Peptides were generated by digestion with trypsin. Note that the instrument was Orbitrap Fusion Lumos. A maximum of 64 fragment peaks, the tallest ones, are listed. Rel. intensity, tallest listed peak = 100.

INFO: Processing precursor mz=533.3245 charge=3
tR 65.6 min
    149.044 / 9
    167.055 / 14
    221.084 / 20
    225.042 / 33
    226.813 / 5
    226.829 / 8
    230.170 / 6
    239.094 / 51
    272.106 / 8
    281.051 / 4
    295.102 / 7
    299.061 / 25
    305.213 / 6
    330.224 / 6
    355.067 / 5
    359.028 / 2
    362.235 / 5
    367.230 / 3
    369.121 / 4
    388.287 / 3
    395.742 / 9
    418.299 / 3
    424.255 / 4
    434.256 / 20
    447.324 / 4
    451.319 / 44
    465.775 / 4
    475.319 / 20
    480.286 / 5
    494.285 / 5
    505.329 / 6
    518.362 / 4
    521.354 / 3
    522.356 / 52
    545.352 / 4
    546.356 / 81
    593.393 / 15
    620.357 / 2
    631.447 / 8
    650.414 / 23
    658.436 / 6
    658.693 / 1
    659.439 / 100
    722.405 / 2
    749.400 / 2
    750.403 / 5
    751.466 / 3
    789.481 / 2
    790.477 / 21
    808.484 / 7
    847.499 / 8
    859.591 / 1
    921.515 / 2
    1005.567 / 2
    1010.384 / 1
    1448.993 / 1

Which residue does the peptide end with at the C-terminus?
The residue is lysine (K).

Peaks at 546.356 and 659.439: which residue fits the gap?
The two peaks differ by 113.083; this matches leucine or isoleucine (L/I), residue mass 113.084.

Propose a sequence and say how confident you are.
[+304.2071]-GIAIMGTGAAK[+304.2071]
Est. probability: 0.99

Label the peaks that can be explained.
305.21 cleaved tag
362.24 b1
367.23 y5-H2O²⁺
395.74 y6-H2O²⁺
447.32 a2
451.32 y1
475.32 b2
505.33 y2-NH3
518.36 a3
522.36 y2
546.36 b3
593.39 y3
631.45 a4
650.41 y4
659.44 b4
751.47 y5
790.48 b5
808.48 y6
847.50 b6
921.52 y7-H2O
1005.57 b8

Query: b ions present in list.
b1, b2, b3, b4, b5, b6 and b8.

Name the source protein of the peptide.
Cell division protein FtsZ (ftsZ, Q6MIG9), residues 222 to 232.

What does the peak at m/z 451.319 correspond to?
You are looking at y1 at m/z 451.319, which corresponds to the last residue (K), charge 1+.